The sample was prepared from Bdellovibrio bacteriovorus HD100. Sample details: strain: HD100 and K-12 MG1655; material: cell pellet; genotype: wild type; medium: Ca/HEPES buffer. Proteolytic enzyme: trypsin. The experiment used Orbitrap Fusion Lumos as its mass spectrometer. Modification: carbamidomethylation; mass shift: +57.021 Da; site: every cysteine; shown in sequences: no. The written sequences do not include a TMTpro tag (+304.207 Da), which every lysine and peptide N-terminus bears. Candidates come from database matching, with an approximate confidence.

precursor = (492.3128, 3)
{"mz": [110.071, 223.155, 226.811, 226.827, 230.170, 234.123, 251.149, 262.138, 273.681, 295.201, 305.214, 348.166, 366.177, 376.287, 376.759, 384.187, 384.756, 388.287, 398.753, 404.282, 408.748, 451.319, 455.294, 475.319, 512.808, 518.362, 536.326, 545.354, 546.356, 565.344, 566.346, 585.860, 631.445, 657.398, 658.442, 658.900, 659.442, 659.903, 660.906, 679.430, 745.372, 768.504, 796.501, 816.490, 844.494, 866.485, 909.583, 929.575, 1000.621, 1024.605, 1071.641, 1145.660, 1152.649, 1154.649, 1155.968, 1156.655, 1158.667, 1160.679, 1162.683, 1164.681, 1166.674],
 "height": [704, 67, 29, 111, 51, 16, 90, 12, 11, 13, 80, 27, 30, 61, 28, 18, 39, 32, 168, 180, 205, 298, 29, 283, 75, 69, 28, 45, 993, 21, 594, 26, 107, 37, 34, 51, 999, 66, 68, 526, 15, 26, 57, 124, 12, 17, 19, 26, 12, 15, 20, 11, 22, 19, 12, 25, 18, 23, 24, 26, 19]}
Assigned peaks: y(1) +K (451.319), y(2) +D (566.346), y(3) +L (679.430), y(4) +H (816.490), y(4)++ (408.748), y(5) +L (929.575), y(7) +AA (1071.641), y(7)++ (536.326), b(1) +V (404.282), b(2) +A (475.319), b(3) +A (546.356), b(4) +L (659.442), b(5) +H (796.501), b(5)++ (398.753), b(6) +L (909.583), b(6)++ (455.294), b(7) +D (1024.605), b(7)++ (512.808), a(1) (376.287), a(3) (518.362), a(4) (631.445), a(5) (768.504), int LH-CO (223.155), int LH (251.149), int HLD (366.177), imm(H) (110.071), cleaved tag (305.214)
Candidate peptides: {"VAALHLDK": "secure, 99%"}
Mods: only the fixed ones
Elemental formula: C55[13C]14H117N13[15N]4O17
Theoretical neutral mass: 1473.9164 Da
Mass error: +0.1 ppm
Explained intensity: 86%
Organism: Bdellovibrio bacteriovorus
Measured neutral mass: 1473.917 Da
Order taken from the database: none